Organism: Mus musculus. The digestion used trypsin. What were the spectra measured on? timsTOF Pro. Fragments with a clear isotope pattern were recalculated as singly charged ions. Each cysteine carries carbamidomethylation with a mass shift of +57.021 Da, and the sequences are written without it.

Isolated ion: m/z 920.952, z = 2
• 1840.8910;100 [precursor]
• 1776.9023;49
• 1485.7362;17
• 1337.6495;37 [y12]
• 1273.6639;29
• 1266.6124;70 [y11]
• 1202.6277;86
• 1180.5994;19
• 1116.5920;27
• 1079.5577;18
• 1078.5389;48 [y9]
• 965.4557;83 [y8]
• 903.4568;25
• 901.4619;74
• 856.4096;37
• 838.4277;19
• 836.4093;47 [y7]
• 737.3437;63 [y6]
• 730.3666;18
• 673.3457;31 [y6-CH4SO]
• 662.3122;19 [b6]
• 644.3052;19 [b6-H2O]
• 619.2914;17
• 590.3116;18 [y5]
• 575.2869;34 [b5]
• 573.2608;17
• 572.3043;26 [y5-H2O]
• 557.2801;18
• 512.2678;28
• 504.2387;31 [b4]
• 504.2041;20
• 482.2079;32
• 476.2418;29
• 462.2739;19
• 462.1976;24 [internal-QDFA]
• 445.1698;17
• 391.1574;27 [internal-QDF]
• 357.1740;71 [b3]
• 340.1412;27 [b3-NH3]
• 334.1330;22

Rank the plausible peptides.
1. LQDFASTIEVM[+15.9949]EEGKK (confidence 99%)

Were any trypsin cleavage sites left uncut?
Total missed: 1 (after K15).

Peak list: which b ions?
b3, b4, b5 and b6.

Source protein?
Myosin-11 (Myh11, O08638), residues 1380 to 1395.